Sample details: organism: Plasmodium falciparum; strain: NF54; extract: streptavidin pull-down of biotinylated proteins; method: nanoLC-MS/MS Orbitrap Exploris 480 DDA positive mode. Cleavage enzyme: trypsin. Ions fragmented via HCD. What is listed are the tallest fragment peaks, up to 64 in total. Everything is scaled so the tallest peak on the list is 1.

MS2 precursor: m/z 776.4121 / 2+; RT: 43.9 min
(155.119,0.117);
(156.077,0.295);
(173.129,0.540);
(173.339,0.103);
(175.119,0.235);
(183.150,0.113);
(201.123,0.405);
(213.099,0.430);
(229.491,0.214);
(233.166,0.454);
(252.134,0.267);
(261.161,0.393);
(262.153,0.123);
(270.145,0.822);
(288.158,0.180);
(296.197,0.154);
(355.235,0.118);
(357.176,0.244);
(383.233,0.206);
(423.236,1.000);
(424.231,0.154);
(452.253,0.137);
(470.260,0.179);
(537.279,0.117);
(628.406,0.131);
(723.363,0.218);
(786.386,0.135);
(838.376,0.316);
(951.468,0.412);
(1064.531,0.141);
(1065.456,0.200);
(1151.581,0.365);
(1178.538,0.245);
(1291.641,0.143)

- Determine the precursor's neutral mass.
  In daltons, 1550.810, from (m/z − 1.00728) × 2.

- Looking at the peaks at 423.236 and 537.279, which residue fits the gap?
  The separation is 114.043, consistent with asparagine (N) at residue mass 114.043.

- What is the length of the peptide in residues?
  A total of 14 residues.

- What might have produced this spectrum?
  1. ISSISLLDWNPLGH - 99%

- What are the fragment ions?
  156.077 -> y1 | 173.129 -> a2 | 201.123 -> b2 | 213.099 -> y2 | 270.145 -> b3-H2O | 288.158 -> b3 | 383.233 -> b4-H2O | 423.236 -> y4 | 470.260 -> b5-H2O | 537.279 -> y5 | 723.363 -> y6 | 838.376 -> y7 | 951.468 -> y8 | 1151.581 -> y10